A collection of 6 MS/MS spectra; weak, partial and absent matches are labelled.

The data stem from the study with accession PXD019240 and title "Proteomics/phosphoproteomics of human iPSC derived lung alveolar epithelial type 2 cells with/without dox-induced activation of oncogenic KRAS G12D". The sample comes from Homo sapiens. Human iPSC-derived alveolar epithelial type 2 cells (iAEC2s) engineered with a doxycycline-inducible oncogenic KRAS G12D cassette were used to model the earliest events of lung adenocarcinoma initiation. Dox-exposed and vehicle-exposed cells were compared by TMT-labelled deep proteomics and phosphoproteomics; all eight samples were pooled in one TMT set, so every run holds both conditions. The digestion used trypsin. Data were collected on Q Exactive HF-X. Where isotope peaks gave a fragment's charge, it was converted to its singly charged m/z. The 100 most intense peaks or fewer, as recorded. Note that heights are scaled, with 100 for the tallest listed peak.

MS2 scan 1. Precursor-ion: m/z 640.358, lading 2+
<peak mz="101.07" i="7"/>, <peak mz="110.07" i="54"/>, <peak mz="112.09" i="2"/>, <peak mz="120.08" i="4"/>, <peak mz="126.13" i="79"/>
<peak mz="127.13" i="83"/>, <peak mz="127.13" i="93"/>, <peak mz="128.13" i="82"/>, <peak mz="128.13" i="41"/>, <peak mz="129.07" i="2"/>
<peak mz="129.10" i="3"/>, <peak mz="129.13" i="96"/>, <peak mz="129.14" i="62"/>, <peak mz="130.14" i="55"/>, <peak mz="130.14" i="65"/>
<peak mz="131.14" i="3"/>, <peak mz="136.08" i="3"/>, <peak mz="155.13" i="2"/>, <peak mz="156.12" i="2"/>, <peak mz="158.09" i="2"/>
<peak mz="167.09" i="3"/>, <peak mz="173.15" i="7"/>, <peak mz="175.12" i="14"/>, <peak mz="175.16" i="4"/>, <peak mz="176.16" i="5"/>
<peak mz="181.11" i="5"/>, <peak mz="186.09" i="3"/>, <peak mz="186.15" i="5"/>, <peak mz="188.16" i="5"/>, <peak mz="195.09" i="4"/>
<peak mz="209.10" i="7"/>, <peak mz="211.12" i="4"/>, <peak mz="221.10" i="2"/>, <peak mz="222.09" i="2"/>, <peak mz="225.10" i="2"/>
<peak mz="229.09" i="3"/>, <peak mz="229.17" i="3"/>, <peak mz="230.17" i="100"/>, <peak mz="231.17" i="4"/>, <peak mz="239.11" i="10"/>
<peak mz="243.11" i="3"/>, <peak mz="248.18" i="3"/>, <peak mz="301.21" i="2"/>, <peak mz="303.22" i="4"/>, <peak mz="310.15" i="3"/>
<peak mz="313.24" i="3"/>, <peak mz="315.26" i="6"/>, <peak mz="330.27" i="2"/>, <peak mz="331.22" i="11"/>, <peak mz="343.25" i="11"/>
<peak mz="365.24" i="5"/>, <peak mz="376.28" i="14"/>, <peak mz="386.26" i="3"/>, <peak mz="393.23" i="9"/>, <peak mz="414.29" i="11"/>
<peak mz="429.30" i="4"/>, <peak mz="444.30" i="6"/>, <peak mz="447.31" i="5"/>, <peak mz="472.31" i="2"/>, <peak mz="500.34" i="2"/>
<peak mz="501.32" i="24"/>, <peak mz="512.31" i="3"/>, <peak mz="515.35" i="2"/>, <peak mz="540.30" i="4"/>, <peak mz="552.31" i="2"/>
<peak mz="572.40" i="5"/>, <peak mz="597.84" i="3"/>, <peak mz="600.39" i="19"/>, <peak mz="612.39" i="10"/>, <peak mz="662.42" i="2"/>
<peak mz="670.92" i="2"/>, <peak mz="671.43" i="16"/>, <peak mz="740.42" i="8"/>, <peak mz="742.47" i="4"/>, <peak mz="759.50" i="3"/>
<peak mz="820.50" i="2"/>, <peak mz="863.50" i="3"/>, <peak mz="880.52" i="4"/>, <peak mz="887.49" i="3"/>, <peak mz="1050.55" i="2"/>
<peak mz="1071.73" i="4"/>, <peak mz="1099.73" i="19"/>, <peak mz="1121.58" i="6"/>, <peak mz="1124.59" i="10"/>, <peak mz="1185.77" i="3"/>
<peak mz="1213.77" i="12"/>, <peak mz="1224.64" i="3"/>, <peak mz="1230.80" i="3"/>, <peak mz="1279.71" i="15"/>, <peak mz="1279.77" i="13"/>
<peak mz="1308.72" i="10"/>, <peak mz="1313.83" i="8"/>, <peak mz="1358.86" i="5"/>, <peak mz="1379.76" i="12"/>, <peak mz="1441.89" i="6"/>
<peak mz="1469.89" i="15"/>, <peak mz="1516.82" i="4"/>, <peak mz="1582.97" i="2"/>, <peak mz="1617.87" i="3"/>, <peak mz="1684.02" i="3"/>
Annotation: none made
Potential peptides: no reliable match

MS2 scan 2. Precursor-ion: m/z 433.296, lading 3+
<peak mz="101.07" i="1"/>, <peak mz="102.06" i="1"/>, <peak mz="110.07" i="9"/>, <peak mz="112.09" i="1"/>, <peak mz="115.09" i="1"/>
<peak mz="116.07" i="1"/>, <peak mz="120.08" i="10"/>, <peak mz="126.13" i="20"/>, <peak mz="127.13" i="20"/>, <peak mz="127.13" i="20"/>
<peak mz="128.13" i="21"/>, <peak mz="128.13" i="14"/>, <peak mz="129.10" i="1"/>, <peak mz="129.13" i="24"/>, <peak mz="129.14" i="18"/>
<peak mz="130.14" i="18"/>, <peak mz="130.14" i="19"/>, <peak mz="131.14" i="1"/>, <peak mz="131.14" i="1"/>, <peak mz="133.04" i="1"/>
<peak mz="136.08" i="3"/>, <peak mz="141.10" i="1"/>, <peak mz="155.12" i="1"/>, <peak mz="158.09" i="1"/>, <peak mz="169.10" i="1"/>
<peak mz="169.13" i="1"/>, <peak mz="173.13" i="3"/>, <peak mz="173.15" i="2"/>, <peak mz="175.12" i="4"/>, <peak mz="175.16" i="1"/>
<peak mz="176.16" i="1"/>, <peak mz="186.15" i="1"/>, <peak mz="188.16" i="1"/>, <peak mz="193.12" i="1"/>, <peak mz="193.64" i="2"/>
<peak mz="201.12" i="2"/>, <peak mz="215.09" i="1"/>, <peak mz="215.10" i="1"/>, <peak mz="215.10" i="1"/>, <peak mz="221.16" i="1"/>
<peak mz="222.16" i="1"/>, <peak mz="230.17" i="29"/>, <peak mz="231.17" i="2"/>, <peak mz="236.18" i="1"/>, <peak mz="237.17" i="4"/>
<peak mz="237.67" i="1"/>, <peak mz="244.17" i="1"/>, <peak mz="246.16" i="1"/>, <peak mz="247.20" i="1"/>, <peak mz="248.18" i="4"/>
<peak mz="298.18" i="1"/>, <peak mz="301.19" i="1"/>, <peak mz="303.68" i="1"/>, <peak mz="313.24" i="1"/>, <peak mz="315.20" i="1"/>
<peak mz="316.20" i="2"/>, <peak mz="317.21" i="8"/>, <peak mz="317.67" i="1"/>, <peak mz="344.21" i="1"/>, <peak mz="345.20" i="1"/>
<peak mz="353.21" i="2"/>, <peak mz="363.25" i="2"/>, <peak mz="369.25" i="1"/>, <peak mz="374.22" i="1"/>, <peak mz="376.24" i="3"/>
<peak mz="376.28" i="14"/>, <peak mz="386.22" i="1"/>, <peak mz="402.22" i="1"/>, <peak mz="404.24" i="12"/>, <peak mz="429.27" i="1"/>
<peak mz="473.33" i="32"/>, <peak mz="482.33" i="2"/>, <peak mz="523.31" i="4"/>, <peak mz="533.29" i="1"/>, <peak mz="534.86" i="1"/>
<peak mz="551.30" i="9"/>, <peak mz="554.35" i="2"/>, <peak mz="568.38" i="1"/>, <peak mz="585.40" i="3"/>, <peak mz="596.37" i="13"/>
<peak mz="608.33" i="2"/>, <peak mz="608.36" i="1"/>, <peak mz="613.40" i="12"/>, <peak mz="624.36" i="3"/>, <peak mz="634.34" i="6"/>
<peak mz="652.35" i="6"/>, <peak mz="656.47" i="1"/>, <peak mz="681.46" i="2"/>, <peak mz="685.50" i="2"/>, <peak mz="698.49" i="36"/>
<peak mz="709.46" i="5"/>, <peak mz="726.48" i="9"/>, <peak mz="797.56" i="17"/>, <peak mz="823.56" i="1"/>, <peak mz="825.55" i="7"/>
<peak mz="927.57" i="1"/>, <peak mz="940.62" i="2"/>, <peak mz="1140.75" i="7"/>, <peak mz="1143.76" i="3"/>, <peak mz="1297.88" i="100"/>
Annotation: y1 +K(+229.16) = 376.28; y2 +P = 473.33; y2 2+ = 237.17; b1 2+ +(+229.16)-R = 193.64; b3 +LN = 613.40; b4 +L = 726.48; b5 +V = 825.55; b2-NH3 = 482.33; b3-NH3 = 596.37; b4-NH3 = 709.46; a3 = 585.40; a4 = 698.49; a5 = 797.56; prec = 1297.88; imm(R-NH3) = 112.09; whole tag = 230.17; tag reporter = 126.13; tag reporter = 127.13; tag reporter = 127.13; tag reporter = 128.13; tag reporter = 128.13; tag reporter = 129.13; tag reporter = 129.14; tag reporter = 130.14; tag reporter = 130.14; tag reporter = 131.14; tag reporter = 131.14; whole tag iso1 = 231.17; y2 2+ iso1 = 237.67
Potential peptides:
- (+229.16)-RLNLVPK(+229.16) 85%
Protein's organism: Homo sapiens

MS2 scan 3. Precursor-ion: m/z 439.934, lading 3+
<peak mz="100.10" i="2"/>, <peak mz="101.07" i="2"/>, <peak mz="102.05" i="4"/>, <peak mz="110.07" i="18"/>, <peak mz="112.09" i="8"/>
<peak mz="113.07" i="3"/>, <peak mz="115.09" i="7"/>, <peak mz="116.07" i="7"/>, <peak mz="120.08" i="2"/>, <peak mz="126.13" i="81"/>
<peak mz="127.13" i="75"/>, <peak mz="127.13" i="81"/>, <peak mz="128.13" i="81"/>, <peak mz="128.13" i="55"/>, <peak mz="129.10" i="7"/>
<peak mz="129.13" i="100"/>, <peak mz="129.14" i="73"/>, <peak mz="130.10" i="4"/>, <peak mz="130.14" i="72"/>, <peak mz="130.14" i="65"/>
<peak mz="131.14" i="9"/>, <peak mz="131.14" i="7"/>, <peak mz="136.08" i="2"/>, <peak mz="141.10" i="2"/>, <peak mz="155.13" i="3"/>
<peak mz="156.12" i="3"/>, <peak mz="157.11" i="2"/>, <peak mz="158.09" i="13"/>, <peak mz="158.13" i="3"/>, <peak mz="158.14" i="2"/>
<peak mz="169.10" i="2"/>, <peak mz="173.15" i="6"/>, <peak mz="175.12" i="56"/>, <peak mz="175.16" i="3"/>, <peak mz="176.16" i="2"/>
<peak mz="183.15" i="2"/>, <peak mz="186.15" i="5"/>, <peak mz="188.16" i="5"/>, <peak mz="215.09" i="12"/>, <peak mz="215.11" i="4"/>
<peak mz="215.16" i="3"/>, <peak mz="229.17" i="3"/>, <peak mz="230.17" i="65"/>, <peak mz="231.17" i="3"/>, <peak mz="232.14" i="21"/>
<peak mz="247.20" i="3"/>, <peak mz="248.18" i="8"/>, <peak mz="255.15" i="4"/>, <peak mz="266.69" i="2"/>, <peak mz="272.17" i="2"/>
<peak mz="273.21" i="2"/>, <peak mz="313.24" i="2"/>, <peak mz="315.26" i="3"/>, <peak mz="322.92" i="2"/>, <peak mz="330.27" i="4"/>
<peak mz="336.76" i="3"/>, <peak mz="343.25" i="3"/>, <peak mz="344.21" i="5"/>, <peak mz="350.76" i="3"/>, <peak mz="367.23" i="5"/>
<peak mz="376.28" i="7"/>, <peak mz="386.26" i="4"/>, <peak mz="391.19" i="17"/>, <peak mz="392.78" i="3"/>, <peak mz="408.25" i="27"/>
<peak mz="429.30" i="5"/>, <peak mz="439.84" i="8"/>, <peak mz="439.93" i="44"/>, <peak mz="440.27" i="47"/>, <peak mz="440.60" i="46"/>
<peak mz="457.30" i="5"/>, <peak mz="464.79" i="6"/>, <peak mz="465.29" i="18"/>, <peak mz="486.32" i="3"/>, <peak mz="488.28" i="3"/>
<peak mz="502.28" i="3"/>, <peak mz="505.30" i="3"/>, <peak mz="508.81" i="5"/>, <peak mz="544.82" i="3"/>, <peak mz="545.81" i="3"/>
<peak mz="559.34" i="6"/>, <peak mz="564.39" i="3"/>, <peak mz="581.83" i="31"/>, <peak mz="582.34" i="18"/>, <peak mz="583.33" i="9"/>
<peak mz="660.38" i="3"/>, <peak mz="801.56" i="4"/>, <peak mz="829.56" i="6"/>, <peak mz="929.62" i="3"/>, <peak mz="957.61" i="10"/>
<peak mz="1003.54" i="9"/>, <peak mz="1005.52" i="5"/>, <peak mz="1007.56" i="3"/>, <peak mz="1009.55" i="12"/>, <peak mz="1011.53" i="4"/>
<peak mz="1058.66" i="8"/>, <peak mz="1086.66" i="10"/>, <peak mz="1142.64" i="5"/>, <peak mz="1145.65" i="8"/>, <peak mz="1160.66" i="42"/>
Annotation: y1 +R = 175.12; y2 +G = 232.14; y6 2+ = 488.28; b1 +(+229.16)-L = 343.25; b2 2+ +K(+229.16) = 350.76; b3 +E = 829.56; b4 +Q = 957.61; b5 +E = 1086.66; y1-H2O = 157.11; y1-NH3 = 158.09; y2-NH3 = 215.11; a1 = 315.26; a3 = 801.56; a4 = 929.62; a5 = 1058.66; prec 3+ = 439.93; imm(Q) = 101.07; imm(E) = 102.05; imm(R-NH3) = 112.09; whole tag = 230.17; tag reporter = 126.13; tag reporter = 127.13; tag reporter = 127.13; tag reporter = 128.13; tag reporter = 128.13; tag reporter = 129.13; tag reporter = 129.14; tag reporter = 130.14; tag reporter = 130.14; tag reporter = 131.14; tag reporter = 131.14; whole tag iso1 = 231.17; prec 3+ iso1 = 440.27
Potential peptides:
- (+229.16)-LK(+229.16)EQEGR 80%

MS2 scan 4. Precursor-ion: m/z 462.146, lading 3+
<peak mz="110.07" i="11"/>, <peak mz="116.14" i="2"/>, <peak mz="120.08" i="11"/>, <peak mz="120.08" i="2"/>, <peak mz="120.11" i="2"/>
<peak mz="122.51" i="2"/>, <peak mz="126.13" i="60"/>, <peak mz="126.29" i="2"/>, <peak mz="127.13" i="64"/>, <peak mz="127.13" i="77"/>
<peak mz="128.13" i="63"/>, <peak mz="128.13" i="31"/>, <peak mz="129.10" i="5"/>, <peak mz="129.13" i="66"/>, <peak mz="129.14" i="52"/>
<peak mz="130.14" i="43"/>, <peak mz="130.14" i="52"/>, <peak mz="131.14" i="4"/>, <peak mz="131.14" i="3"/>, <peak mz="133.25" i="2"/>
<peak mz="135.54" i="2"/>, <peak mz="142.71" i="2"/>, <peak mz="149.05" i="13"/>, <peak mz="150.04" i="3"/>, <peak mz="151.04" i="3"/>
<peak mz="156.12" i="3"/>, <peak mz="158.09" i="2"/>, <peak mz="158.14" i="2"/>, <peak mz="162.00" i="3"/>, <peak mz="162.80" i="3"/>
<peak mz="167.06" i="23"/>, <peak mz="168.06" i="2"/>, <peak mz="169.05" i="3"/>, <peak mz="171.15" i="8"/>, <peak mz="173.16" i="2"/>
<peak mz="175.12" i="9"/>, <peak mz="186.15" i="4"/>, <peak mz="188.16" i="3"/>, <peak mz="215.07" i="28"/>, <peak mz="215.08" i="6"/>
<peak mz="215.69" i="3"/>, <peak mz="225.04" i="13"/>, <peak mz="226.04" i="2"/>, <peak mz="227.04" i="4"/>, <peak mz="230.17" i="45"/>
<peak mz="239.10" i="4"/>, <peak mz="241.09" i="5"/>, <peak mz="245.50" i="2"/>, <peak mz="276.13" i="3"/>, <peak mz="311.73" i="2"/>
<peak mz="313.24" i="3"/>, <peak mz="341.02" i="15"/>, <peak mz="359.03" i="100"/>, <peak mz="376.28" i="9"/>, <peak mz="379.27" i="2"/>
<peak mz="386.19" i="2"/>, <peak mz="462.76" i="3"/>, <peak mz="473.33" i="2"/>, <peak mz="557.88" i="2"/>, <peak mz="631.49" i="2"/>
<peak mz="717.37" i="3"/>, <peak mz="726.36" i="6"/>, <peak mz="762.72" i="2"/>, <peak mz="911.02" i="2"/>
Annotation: none made
Potential peptides: none found

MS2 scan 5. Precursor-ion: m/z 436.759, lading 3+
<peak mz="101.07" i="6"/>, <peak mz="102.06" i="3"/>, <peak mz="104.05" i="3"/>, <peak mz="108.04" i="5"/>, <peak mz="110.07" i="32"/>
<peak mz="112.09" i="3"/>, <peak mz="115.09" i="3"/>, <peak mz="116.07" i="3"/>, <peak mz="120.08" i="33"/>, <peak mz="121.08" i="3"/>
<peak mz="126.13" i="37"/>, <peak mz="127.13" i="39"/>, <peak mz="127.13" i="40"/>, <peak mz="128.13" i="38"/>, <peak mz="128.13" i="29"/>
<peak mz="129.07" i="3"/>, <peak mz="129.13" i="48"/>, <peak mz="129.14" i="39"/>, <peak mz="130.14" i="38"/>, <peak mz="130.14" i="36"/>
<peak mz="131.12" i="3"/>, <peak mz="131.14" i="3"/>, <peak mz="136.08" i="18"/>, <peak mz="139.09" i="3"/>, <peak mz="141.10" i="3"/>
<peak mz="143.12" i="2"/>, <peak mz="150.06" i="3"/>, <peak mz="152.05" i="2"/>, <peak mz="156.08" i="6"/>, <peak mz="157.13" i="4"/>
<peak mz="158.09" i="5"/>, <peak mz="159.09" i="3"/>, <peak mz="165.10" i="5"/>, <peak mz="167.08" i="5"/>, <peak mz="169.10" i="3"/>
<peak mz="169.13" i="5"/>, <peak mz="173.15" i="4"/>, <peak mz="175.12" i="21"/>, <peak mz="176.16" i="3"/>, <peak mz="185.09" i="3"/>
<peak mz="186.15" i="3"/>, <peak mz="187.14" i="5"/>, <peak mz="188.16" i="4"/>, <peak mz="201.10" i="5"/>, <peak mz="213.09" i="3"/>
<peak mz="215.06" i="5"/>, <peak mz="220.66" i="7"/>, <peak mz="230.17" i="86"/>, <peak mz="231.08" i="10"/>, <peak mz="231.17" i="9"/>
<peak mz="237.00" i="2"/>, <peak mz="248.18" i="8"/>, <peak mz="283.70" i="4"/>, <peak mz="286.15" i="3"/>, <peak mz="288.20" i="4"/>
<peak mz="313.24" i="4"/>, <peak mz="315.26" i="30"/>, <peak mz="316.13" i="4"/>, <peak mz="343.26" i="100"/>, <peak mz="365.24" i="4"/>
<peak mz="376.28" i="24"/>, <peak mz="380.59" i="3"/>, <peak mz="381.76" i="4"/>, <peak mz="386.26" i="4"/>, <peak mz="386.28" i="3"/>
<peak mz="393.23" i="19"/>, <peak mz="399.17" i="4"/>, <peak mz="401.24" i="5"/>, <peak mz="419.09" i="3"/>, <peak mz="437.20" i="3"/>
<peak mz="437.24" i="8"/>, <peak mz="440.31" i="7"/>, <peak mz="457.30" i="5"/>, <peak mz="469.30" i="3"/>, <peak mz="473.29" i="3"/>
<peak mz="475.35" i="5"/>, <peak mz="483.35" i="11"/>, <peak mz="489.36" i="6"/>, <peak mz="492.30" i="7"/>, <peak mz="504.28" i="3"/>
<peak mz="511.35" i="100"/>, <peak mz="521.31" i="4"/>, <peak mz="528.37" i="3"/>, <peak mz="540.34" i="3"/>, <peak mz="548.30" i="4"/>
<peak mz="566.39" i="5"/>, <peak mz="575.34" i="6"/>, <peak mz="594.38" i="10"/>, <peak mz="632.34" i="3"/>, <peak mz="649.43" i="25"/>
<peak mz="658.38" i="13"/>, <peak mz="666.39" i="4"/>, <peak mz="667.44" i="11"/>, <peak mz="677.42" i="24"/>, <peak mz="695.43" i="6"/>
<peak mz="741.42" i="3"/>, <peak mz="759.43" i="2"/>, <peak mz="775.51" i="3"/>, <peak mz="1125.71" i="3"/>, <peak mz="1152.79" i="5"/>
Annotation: none made
Potential peptides: no reliable match

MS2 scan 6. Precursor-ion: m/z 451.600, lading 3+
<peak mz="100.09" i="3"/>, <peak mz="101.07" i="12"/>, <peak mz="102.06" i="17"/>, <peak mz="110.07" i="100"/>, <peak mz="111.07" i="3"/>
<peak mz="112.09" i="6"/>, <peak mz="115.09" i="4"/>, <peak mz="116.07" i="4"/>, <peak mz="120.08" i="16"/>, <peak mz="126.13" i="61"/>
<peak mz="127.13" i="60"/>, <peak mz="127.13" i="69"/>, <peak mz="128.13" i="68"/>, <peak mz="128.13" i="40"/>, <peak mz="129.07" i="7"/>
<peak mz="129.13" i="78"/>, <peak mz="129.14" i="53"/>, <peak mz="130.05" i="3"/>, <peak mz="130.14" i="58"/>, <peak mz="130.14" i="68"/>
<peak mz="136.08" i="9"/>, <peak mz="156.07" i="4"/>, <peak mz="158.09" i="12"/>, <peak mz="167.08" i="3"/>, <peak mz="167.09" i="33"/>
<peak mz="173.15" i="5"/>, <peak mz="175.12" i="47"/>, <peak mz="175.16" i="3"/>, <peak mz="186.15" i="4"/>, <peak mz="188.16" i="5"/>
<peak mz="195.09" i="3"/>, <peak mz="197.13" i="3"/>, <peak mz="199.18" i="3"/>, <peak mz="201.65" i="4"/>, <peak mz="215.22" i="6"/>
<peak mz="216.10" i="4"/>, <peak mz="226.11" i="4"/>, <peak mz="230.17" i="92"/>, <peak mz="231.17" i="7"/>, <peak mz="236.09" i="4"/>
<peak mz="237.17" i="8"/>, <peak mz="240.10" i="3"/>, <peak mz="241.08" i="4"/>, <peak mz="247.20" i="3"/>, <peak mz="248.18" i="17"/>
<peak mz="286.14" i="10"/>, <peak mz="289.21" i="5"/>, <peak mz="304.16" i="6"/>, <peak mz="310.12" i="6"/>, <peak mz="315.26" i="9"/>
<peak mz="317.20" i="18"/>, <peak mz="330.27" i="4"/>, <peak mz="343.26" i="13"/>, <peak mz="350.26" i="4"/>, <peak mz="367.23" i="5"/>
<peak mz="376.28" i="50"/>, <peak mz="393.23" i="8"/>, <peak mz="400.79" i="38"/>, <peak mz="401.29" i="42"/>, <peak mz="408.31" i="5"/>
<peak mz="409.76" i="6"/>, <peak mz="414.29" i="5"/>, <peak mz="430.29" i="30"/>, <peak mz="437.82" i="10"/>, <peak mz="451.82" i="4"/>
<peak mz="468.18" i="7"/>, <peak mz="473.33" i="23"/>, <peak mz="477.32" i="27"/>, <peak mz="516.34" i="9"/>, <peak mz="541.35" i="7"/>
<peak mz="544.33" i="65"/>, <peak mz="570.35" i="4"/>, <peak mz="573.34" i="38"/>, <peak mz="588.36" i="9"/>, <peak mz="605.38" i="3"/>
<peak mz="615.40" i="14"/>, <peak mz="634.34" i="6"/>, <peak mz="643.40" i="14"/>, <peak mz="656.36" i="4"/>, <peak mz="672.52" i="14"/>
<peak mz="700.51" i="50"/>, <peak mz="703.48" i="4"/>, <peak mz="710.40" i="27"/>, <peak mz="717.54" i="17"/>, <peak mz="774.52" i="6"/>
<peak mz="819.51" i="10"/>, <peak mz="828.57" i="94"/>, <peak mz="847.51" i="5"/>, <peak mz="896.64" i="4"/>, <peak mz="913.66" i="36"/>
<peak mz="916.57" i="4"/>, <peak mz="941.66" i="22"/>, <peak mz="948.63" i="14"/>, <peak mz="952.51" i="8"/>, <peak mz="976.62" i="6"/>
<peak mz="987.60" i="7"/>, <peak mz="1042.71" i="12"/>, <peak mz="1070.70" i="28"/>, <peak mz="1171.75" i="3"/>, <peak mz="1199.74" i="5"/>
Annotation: y1 +R = 175.12; y3 +LL = 401.29; y5 +GD = 573.34; y6 +H = 710.40; b1 +(+229.16)-S = 317.20; b2 +I = 430.29; b3 +N = 544.33; b4 +V = 643.40; b7 +HGD = 952.51; y1-NH3 = 158.09; a1 = 289.21; a3 = 516.34; a4 = 615.40; internal-GDL = 286.14; internal-HGD = 310.12; imm(H) = 110.07; imm(R-NH3) = 112.09; whole tag = 230.17; tag reporter = 126.13; tag reporter = 127.13; tag reporter = 127.13; tag reporter = 128.13; tag reporter = 128.13; tag reporter = 129.13; tag reporter = 129.14; tag reporter = 130.14; tag reporter = 130.14; imm(H) iso1 = 111.07; whole tag iso1 = 231.17
Potential peptides:
- (+229.16)-SINVHGDLLR 90%
Protein's organism: Homo sapiens